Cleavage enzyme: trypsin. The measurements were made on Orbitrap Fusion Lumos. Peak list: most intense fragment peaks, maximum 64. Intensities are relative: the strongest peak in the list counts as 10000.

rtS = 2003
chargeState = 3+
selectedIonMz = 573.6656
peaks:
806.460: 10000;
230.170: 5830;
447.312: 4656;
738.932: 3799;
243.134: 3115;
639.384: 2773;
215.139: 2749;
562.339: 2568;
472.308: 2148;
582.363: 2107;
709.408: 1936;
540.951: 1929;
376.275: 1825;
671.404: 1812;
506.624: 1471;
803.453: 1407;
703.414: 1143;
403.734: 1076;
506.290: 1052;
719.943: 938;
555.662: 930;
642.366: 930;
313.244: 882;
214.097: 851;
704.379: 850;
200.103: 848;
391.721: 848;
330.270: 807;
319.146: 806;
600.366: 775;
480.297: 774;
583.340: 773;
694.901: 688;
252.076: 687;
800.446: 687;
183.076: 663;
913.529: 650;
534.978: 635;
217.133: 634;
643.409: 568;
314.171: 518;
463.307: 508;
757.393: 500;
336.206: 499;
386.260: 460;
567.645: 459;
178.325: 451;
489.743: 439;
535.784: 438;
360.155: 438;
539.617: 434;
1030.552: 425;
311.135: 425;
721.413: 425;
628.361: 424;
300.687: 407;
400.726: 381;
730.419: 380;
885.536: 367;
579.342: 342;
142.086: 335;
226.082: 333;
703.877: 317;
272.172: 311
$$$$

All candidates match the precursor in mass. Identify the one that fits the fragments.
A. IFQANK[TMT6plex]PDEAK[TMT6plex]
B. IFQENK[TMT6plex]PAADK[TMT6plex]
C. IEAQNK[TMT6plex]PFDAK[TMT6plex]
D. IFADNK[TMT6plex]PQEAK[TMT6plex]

(C)

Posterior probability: 0.99
Explained peaks:
y1+: 376.275
y2+: 447.312
y3+: 562.339
y4+: 709.408
y5+: 806.460
y5++: 403.734
y6++: 582.363
y7++: 639.384
y8++: 703.414
y9++: 738.932
y10++: 803.453
b2+: 243.134
b3+: 314.171
b6+: 913.529
y8-NH3++: 694.901
y9-NH3++: 730.419
a2+: 215.139
a6+: 885.536
internal-AQ: 200.103
internal-PFD: 360.155
internal-NK[TMT6plex]: 472.308
internal-QNK[TMT6plex]: 600.366
internal-AQNK[TMT6plex]: 671.404
intact tag: 230.170